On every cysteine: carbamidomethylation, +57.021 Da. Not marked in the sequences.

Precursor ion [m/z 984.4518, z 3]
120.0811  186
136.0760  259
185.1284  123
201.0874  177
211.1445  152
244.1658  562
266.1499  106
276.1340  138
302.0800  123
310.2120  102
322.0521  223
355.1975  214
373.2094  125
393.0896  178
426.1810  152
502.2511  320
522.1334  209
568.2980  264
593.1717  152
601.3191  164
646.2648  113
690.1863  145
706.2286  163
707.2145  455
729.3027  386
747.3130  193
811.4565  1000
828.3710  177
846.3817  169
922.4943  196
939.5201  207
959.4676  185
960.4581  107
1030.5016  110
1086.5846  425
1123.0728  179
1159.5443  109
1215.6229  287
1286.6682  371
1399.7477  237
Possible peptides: not identified
Measured neutral mass: 2950.334 Da

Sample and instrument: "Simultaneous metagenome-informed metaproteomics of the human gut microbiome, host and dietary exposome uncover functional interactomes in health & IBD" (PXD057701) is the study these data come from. Species in the dataset: Homo sapiens and Mus musculus. Proteolytic enzyme: trypsin. The peptide ions were fragmented by HCD.